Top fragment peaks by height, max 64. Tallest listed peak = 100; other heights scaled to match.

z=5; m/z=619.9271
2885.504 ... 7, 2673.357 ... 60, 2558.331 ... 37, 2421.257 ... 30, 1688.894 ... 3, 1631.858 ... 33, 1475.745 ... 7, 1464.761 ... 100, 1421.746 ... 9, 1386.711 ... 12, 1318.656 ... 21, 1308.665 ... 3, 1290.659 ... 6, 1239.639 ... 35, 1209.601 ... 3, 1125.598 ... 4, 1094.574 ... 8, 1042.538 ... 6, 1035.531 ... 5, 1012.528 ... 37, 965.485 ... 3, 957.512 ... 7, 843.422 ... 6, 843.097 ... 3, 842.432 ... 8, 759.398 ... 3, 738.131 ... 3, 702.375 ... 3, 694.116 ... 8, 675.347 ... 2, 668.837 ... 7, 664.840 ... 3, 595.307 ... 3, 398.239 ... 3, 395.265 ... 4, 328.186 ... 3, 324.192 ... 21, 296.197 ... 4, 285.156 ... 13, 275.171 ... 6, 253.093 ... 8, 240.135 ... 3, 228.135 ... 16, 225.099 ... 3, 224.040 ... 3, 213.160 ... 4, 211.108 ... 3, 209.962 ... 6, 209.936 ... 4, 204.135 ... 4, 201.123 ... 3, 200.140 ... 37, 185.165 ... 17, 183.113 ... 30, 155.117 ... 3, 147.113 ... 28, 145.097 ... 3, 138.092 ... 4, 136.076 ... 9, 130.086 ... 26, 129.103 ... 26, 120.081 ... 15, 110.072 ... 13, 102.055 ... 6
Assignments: [(147.113, "y1 +K"), (1464.761, "y11"), (2421.257, "y20"), (2558.331, "y21 +H"), (1386.711, "y23(2+) +VD"), (2885.504, "y24 +L"), (211.108, "b2 +(pyro)-QV"), (324.192, "b3 +L"), (675.347, "b6 +VDH"), (1035.531, "b9 +GFR"), (702.375, "b13(2+)"), (1631.858, "b15 +LD"), (129.103, "y1-H2O"), (130.086, "y1-NH3"), (965.485, "y16-H2O(2+)"), (183.113, "a2"), (296.197, "a3"), (185.165, "internal VL-CO"), (213.160, "internal VL"), (225.099, "internal DH-CO"), (253.093, "internal DH"), (328.186, "internal LVD"), (102.055, "imm(E)"), (110.072, "imm(H)"), (120.081, "imm(F)")]
Peptide: (pyro)-QVLVDHGFRLPSALDNRPLRFEEFEK (90%)
PTMs: cyclisation to pyroglutamate on the N-terminus
Formula: C141H215N39O40
Calculated mass: 3094.5989 Da
Mass error: +0.1 ppm
Share of listed intensity explained: 54%
Cleavages seen: 8 of 25
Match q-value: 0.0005
Taxon: Bacillus subtilis
Observed mass: 3094.599 Da

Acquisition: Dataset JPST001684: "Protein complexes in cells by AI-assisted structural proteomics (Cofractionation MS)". Taxon: Bacillus subtilis subsp. subtilis str. 168. Digestion enzyme: trypsin. Measurements were performed with Q Exactive as the instrument.